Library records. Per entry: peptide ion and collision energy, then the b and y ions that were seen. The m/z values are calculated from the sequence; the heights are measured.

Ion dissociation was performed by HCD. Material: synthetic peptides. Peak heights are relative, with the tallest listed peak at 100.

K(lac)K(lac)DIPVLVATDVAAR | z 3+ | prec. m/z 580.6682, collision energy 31
175.119 73 y1
201.123 100 b2^2
246.156 3 y2
266.148 3 y5^2
317.193 7 y3
352.190 1 y7^2
363.705 5 b5^2
401.725 1 y8^2
416.262 32 y4
469.781 10 b7^2
516.266 14 b3
519.316 8 b8^2
531.289 19 y5
554.834 5 b9^2
629.350 35 b4
632.336 36 y6
703.373 46 y7
726.403 7 b5
825.472 33 b6
915.526 10 y9
938.556 13 b7
1108.661 1 b9

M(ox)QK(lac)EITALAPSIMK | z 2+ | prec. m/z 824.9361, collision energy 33
147.113 11 y1
276.101 57 b2
278.153 5 y2
476.217 100 b3
587.331 13 y11^2
605.260 59 b4
718.344 19 b5
890.429 7 b7
1003.513 6 b8
1074.550 6 b9

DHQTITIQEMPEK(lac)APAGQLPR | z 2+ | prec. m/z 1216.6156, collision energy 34
175.119 10 y1
253.093 78 b2
272.172 15 y2
381.152 57 b3
385.256 4 y3
482.199 43 b4
513.314 5 y4
570.336 5 y5
595.283 18 b5
618.341 4 y11^2
696.331 17 b6
738.426 47 y7
809.463 18 y8
919.477 4 y16^2
937.474 8 b8
1009.579 14 y9
1066.516 13 b9
1197.557 6 b10
1235.674 100 y11
1366.715 43 y12
1495.757 33 y13
1623.816 38 y14
1736.900 18 y15
1837.948 39 y16
1951.032 11 y17

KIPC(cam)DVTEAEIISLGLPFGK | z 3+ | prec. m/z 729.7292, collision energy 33
147.113 5 y1
204.134 19 y2
242.186 10 b2
351.203 11 y3
448.255 100 y4
472.231 6 b8^2
507.750 11 b9^2
561.340 12 y5
572.271 12 b10^2
614.297 2 b5
618.361 53 y6
628.813 3 b11^2
685.355 4 b12^2
713.365 9 b6
728.871 3 b13^2
731.445 16 y7
814.413 3 b7
818.477 51 y8
931.561 23 y9
943.455 10 b8
1014.492 16 b9
1044.645 6 y10
1143.535 58 b10
1256.619 23 b11

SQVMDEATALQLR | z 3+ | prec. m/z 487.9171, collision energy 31
175.119 64 y1
208.634 2 y3^2
216.098 86 b2
288.203 35 y2
300.695 4 y5^2
315.166 45 b3
416.262 40 y3
451.259 3 y8^2
529.346 100 y4
600.383 97 y5
690.276 14 b6
701.430 39 y6
761.313 5 b7
772.468 8 y7
862.361 4 b8
901.510 11 y8
1147.578 1 y10

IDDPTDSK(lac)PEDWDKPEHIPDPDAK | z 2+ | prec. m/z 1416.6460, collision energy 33
218.150 21 y2
430.230 100 y4
642.309 80 y6
744.305 29 b7
755.393 16 y7